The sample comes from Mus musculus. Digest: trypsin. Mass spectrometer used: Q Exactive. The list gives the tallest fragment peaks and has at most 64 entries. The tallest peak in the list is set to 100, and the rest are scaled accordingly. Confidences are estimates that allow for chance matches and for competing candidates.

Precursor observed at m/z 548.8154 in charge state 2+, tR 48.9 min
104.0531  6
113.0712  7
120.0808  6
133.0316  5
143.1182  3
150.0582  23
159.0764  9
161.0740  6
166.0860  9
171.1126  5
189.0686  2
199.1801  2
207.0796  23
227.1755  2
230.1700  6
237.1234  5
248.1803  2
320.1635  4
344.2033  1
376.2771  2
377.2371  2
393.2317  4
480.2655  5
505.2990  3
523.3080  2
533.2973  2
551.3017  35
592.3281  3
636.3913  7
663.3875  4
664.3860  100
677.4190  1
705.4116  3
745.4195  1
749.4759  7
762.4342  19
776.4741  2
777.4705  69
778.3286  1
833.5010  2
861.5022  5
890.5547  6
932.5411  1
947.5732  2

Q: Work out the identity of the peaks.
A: 104.05 imm M, 143.12 int(IG-CO), 150.06 y1, 159.08 int(SA), 171.11 int(IG), 189.07 y2-H2O, 199.18 int(LI-CO), 207.08 y2, 227.18 int(LI), 230.17 whole tag, 320.16 y3, 393.23 b1, 480.27 b2, 523.31 a3, 533.30 b3-H2O, 551.30 b3, 636.39 a4, 664.39 b4, 749.48 a5, 777.47 b5, 890.55 b6, 947.57 b7

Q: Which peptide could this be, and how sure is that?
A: [TMT6plex]-YSALIIGM, probability 99%

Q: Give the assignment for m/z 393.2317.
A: m/z 393.2317 is assigned as b1, that is, the first residue (Y), charge 1+.

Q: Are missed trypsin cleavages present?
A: Zero.

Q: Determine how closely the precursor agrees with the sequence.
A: Referenced to the computed m/z of 548.8173, the error is -3.5 ppm.